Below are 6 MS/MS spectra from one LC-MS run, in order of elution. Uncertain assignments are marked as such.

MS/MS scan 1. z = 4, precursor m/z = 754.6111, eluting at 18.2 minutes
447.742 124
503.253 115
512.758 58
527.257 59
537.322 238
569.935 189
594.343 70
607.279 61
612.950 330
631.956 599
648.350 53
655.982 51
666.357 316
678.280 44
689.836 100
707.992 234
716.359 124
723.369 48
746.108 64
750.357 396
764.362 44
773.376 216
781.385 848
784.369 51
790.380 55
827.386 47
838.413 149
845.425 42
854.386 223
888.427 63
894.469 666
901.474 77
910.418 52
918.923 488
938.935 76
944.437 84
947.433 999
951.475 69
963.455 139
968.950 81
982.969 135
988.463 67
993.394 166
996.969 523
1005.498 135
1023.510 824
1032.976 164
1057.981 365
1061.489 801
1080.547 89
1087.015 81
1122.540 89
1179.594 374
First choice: KGGLSTGDK[Carbamidomethyl]PGGEHAEEEGVEIDESKFR [15%]; K[Carbamidomethyl]GGLSTGDKPGGEHAEEEGVEIDESKFR [15%]; [Carbamidomethyl]-KGGLSTGDKPGGEHAEEEGVEIDESKFR [5%]
Too few site-determining ions to place the modification firmly.
Neutral mass: 3014.415 Da
Fragment matches (first sequence): y_5 (666.357) | y_6 (781.385) | y_7 (894.469) | y_7 2+ (447.742) | y_8 (1023.510) | y_10 (1179.594) | y_19 2+ (1057.981) | b_8 (716.359) | b_9 (901.474) | b_14 2+ (689.836) | b_17 3+ (569.935) | b_18 2+ (918.923) | b_18 3+ (612.950) | b_19 2+ (947.433) | b_19 3+ (631.956) | b_20 2+ (996.969) | b_21 2+ (1061.489) | b_21 3+ (707.992) | y_5-H2O (648.350) | y_6-NH3 (764.362) | y_8-H2O (1005.498) | y_8-H2O 2+ (503.253) | b_18-NH3 2+ (910.418) | b_20-NH3 2+ (988.463) | p-NH3 4+ (750.357)

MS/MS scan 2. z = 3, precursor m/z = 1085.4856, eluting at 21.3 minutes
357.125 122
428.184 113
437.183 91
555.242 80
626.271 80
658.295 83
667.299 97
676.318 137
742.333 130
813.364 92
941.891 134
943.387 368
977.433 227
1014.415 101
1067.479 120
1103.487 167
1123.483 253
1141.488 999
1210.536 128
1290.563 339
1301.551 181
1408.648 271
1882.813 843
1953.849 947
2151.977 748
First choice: AYGAEGHQEPTPGLGGGSTDAPTPSGDAPAATTTD [60%]
Neutral mass: 3253.435 Da
Fragment matches: y_4 (437.183) | y_7 (676.318) | y_12 (1103.487) | b_9 (943.387) | b_11 (1141.488) | b_14 (1408.648) | b_20 (1882.813) | b_21 (1953.849) | b_21 2+ (977.433) | b_23 (2151.977) | y_7-H2O (658.295) | b_11-H2O (1123.483) | b_23-H2O 2+ (1067.479) | internal PTPSGD (555.242)

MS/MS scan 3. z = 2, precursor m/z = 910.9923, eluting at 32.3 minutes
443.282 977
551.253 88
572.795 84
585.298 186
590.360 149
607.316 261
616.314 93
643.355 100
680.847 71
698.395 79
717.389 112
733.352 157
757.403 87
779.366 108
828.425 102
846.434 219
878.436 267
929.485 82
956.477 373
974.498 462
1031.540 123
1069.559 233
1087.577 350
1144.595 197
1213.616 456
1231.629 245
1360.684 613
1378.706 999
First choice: EFAKQELQLGSFPTIL [90%]
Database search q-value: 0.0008; Neutral mass: 1819.970 Da
Fragment matches: y_4 (443.282) | y_5 (590.360) | b_6 (733.352) | b_7 (846.434) | b_8 (974.498) | b_9 (1087.577) | b_10 (1144.595) | b_10 2+ (572.795) | b_11 (1231.629) | b_11 2+ (616.314) | b_12 (1378.706) | b_7-H2O (828.425) | b_8-H2O (956.477) | b_9-H2O (1069.559) | b_11-H2O (1213.616) | b_11-H2O 2+ (607.316) | b_12-H2O (1360.684) | b_12-H2O 2+ (680.847)

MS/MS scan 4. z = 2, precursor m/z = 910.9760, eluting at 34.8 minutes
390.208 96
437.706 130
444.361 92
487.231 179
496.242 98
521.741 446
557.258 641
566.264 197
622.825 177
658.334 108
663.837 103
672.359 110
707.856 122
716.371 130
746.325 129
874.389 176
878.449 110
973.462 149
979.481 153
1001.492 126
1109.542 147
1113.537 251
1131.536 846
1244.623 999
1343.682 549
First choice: DSGKTEQQVSALVAQIF [80%]
Neutral mass: 1819.937 Da
Fragment matches: b_7 (746.325) | b_8 (874.389) | b_8 2+ (437.706) | b_9 (973.462) | b_9 2+ (487.231) | b_11 (1131.536) | b_11 2+ (566.264) | b_12 (1244.623) | b_13 (1343.682) | b_14 2+ (707.856) | y_3-NH3 (390.208) | b_10-H2O 2+ (521.741) | b_11-H2O (1113.537) | b_11-H2O 2+ (557.258) | b_13-NH3 2+ (663.837)

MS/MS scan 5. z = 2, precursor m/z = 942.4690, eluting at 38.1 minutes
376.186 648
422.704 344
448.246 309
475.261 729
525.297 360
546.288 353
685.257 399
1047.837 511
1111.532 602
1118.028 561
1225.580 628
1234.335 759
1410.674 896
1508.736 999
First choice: [Formyl]-LAYVALDYEQELETAK [40%]
Neutral mass: 1882.923 Da
Fragment matches: y_4 (448.246) | y_10 (1225.580) | y_13 (1508.736) | b_3 (376.186) | b_4 (475.261) | b_5 (546.288)

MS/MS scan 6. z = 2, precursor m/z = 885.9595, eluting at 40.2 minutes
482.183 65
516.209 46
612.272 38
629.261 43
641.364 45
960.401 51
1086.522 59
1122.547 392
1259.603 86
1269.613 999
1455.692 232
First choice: IPVPFSPPDGDFWLLA [75%]
Neutral mass: 1769.904 Da
Fragment matches: b_6 (641.364) | b_11 (1122.547) | b_12 (1269.613) | b_13 (1455.692) | internal PPDGDF (629.261)

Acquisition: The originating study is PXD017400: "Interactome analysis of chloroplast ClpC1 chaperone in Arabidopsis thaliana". The sample originates from Arabidopsis thaliana. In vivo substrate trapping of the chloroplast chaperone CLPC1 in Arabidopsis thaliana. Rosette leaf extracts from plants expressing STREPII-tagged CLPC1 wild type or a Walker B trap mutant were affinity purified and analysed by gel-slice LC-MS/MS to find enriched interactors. Recorded for this sample: material: rosette leaf, StrepTactin affinity eluate. Peptides were generated by digestion with trypsin. The measurements were made on Q Exactive.